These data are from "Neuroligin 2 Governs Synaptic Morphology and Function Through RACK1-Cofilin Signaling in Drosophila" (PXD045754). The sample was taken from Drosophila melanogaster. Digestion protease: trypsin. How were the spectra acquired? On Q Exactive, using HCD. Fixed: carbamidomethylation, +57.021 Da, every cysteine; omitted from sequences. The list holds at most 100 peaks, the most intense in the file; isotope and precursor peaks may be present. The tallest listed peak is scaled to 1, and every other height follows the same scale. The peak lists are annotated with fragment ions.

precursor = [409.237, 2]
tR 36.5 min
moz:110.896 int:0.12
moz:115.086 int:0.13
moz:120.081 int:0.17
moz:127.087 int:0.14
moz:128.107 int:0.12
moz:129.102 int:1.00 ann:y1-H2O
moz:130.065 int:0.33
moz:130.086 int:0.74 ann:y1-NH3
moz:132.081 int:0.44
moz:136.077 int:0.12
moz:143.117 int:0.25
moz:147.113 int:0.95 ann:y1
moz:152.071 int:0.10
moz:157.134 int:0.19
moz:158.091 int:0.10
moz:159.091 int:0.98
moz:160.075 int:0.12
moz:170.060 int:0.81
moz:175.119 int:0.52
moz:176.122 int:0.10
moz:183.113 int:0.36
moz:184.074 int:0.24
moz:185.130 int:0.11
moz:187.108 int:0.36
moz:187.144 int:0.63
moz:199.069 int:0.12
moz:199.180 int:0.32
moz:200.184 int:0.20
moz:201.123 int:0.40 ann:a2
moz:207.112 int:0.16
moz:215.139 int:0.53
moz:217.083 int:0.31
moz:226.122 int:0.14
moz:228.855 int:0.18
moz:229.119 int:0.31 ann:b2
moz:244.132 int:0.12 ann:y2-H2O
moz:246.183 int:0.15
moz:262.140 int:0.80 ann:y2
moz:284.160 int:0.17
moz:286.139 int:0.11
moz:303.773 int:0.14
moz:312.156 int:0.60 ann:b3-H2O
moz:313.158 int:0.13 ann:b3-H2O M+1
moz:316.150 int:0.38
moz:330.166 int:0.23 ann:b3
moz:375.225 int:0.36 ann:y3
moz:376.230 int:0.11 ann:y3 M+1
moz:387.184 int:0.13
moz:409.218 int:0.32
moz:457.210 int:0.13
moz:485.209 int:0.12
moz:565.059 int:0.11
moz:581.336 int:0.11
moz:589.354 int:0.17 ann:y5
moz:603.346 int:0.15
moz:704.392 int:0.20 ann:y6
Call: LDTLLDK
Certainty: near certain, 98%
Chemical formula: C36H64N8O13
Matched intensity: 37%
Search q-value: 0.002
From protein: Adenylate kinase 2 (Ak2, Q9U915)
Protein positions: 114-120
Observed mass: 816.459 Da
Order not fixed by the main ion series: none